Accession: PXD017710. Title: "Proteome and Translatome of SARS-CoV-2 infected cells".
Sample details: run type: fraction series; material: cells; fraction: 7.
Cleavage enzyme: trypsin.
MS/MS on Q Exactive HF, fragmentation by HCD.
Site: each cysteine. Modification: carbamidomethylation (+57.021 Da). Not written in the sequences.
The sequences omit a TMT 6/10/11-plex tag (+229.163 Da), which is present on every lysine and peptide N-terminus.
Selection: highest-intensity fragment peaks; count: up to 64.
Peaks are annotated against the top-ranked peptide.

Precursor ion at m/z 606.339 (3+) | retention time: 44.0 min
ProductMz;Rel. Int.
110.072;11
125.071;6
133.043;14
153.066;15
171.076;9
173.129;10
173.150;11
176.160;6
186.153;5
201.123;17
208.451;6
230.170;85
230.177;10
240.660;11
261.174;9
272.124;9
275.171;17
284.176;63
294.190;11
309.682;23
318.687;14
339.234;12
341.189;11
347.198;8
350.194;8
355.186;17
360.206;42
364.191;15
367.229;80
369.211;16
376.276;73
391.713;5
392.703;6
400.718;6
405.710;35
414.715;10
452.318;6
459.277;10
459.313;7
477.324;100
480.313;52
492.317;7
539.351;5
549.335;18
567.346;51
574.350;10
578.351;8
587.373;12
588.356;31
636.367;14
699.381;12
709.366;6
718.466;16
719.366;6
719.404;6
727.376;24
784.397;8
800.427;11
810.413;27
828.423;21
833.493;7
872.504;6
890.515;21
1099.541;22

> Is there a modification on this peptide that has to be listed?
No reportable modification.

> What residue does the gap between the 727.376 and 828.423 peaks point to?
They sit 101.047 apart, and that matches threonine (T) (residue mass 101.048).

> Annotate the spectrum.
y1+ +K (376.276); y2+ +T (477.324); y4+ +LQ (718.466); y5+ +D (833.493); y6+ +G (890.515); b1+ +H (367.229); b2+ +L (480.313); b2++ (240.660); b3+ +S (567.346); b3++ (284.176); b4+ +C (727.376); b4++ (364.191); b5+ +T (828.423); b5++ (414.715); b8+ +VGD (1099.541); y2-H2O+ (459.313); y3-H2O+ (587.373); y3-NH3+ (588.356); y3-H2O++ (294.190); y6-H2O+ (872.504); b3-H2O+ (549.335); b3-H2O++ (275.171); b4-H2O+ (709.366); b4-H2O++ (355.186); b5-H2O+ (810.413); b5-H2O++ (405.710); a1+ (339.234); a2+ (452.318); a3+ (539.351); a4+ (699.381); a5+ (800.427); internal LS-CO (173.129); internal LS (201.123); internal VGD (272.124); imm. H (110.072); imm. C(cam) (133.043); intact tag (230.170)

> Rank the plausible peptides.
HLSCTVGDLQTK
Estimated probability: 0.99